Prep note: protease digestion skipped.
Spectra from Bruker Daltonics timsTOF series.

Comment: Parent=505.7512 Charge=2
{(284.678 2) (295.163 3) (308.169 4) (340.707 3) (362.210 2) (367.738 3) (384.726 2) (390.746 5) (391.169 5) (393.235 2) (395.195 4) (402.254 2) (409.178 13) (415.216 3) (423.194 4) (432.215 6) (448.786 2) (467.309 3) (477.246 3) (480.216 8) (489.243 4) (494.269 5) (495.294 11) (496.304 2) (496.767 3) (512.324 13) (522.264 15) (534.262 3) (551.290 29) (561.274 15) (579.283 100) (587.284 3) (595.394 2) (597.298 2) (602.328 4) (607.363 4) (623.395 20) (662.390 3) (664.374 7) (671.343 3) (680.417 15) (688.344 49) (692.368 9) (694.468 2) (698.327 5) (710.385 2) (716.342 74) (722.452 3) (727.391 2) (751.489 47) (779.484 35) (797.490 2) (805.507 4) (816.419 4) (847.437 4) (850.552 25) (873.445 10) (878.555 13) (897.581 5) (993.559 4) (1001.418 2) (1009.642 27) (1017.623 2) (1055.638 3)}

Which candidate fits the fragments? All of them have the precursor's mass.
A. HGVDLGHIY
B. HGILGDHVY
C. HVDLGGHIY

(A)
The number of matched b and y ions is 11 for A, 4 for B and 8 for C.

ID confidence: 0.99
Labelled peaks: 295.163 (y2), 308.169 (int(LGH)), 391.169 (b4-H2O), 409.178 (b4), 415.216 (b8++), 423.194 (int(DLGH)), 432.215 (y3), 489.243 (y4), 494.269 (a5), 522.264 (b5), 551.290 (a6), 561.274 (b6-H2O), 579.283 (b6), 602.328 (y5), 688.344 (a7), 698.327 (b7-H2O), 716.342 (b7), 816.419 (y7), 873.445 (y8)
Probable co-eluting peptide: RPQLKGVVL/2 at m/z 505.32, with 495.294 (b4), 623.395 (b5), 680.417 (b6), 779.484 (b7), 878.555 (b8)